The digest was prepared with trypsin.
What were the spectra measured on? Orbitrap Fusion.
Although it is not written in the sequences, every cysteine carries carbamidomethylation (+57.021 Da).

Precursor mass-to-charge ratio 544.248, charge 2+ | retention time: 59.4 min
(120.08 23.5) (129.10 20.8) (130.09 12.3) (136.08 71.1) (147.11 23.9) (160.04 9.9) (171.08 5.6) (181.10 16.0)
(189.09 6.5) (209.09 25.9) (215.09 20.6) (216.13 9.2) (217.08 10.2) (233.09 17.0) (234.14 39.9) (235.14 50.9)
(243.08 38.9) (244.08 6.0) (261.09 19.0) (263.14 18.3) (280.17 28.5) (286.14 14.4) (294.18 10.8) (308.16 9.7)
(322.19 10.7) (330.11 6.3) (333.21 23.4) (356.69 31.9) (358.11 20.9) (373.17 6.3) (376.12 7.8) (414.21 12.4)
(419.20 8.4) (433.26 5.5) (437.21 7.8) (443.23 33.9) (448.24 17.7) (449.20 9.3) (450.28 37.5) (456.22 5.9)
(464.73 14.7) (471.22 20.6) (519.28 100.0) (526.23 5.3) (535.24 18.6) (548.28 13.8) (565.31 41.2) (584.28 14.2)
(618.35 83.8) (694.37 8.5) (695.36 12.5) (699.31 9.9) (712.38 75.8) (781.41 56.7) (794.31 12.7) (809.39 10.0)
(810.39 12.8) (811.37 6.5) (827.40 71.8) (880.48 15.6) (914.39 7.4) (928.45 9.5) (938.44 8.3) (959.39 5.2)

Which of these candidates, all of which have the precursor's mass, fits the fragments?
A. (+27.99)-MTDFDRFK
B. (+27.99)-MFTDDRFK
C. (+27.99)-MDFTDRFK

(+27.99)-MTDFDRFK, labeled A. The b and y ions that match come to 14 for A, 8 for B and 8 for C.

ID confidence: high
Annotated peaks:
  120.08 imm F
  129.10 y1-H2O
  130.09 y1-NH3
  147.11 y1
  160.04 b1
  189.09 int(TD-CO)
  217.08 int(TD)
  233.09 a2
  243.08 b2-H2O
  261.09 b2
  294.18 y2
  356.69 y5²⁺
  358.11 b3-H2O
  376.12 b3
  414.21 y6²⁺
  419.20 int(FDR)
  433.26 y3-NH3
  450.28 y3
  464.73 y7²⁺
  535.24 parent-H2O²⁺
  548.28 y4-NH3
  565.31 y4
  694.37 y5-H2O
  712.38 y5
  794.31 b6
  809.39 y6-H2O
  827.40 y6
  928.45 y7